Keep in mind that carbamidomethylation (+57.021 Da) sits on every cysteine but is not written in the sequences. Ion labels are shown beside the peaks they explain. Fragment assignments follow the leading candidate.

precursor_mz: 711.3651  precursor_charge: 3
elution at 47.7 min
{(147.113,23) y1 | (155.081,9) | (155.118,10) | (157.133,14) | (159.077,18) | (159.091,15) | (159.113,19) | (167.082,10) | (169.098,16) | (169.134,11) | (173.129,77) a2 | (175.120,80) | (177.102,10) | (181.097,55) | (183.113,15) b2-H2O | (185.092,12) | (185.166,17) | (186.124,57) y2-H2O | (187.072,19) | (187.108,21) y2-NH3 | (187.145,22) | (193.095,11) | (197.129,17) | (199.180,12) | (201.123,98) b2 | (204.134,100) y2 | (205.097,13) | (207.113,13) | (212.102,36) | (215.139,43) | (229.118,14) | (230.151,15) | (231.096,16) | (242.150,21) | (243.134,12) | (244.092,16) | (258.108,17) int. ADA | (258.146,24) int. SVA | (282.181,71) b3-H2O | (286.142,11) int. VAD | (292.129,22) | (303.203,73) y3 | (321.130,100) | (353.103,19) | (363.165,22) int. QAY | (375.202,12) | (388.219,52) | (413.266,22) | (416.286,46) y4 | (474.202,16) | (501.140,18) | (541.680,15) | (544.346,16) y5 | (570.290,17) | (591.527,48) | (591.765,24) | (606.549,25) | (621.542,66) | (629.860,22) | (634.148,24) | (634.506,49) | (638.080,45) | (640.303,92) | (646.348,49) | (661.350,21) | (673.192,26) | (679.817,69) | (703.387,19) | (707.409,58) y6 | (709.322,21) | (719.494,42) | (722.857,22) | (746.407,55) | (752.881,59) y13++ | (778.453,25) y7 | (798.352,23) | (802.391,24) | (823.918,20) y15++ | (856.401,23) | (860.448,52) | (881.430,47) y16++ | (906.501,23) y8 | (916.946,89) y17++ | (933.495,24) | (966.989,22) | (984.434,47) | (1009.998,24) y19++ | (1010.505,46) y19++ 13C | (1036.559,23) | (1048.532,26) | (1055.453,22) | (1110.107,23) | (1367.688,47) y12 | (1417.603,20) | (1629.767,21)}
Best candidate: LSVADAAHGQFEQAYQLVGK, 99%
Chemical formula: C95H146N26O30
Calculated mass: 2131.0698 Da
Error: +1.7 ppm
Explained intensity: 36%
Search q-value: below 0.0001
Observed mass: 2131.073 Da
Residues whose order the peaks leave open: G9-E12

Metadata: Digestion protease: trypsin. Instrument: Q Exactive HF (fragmentation by HCD).